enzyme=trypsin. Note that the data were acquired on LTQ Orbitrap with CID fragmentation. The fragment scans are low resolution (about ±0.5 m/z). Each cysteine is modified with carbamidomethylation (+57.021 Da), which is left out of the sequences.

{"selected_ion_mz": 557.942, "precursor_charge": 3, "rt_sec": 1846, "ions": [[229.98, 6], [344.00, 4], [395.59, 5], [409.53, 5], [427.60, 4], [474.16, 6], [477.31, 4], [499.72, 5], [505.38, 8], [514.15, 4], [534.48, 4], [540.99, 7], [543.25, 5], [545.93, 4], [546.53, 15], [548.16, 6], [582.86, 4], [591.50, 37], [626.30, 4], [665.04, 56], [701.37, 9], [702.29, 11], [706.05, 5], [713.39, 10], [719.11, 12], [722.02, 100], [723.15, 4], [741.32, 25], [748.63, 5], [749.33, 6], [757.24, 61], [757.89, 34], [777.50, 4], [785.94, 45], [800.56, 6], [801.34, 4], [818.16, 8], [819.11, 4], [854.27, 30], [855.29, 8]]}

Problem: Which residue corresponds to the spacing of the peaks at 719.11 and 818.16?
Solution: With a residue mass of 99.07, valine (V) matches the gap of 99.05.

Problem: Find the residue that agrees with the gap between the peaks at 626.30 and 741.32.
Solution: The step is 115.02; aspartate (D) has residue mass 115.03 and matches it.

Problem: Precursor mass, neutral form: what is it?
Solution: A neutral mass of 1670.804 Da follows from (m/z − 1.00728) × 3.

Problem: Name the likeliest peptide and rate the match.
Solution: TGANFNNVLDDIHNK
Assignment confidence: 0.99
Could also be: n/a

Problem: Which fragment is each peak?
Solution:
| m/z | ion |
|---|---|
| 626.30 | y5 |
| 741.32 | y6 |
| 854.27 | y7 |
| 427.60 | y7^2 |
| 477.31 | y8^2 |
| 591.50 | y10^2 |
| 665.04 | y11^2 |
| 722.02 | y12^2 |
| 757.24 | y13^2 |
| 505.38 | y13^3 |
| 785.94 | y14^2 |
| 229.98 | b3 |
| 344.00 | b4 |
| 719.11 | b7 |
| 818.16 | b8 |
| 409.53 | b8^2 |
| 819.11 | b8 isotope |
| 855.29 | y7 isotope |